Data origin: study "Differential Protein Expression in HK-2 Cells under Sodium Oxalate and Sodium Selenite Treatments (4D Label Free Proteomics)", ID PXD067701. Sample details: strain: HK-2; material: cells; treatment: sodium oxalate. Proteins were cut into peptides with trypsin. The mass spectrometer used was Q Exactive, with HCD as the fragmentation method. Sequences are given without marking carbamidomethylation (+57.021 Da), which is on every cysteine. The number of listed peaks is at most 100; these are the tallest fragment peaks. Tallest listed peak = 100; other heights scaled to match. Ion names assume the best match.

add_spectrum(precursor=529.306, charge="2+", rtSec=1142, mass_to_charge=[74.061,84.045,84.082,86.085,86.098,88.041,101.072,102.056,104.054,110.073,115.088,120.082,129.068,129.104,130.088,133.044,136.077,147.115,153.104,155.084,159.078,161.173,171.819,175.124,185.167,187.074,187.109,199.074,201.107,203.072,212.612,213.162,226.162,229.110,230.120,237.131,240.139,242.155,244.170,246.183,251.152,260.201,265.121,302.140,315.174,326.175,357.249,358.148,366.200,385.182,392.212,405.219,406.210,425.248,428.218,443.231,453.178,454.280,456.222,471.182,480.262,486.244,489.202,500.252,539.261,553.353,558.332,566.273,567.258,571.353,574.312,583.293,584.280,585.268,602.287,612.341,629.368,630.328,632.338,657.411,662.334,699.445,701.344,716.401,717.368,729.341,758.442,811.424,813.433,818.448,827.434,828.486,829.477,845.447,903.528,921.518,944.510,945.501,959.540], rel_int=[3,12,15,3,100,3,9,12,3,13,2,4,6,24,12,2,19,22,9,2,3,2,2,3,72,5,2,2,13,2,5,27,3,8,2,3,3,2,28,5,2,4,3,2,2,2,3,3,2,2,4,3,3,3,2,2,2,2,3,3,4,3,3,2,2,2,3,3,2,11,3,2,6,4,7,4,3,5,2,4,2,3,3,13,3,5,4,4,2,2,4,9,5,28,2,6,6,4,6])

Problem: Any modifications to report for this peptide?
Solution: No modification to report.

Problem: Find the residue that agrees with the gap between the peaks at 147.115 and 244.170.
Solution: The observed gap, 97.055, agrees with the residue mass of proline (P), 97.053.

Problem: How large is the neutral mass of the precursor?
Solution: Result 1056.597 Da; calc: (m/z − 1.00728) × 2.

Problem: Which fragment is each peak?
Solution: 147.12: y1+, 244.17: y2+, 357.25: y3+, 558.33: y5+, 629.37: y6+, 716.40: y7+, 845.45: y8+, 944.51: y9+, 213.16: b2+, 701.34: b7+, 129.10: y1-H2O+, 130.09: y1-NH3+, 612.34: y6-NH3+, 827.43: y8-H2O+, 185.17: a2+, 159.08: int SA, 84.05: imm(E-H2O), 84.08: imm(K-NH3), 86.10: imm(L/I), 102.06: imm(E)

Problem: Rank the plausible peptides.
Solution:
1. IVESASNIPK (very strong)

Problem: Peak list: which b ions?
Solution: b2 and b7.

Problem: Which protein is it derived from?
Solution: Myoferlin (MYOF, Q9NZM1), residues 5 to 14.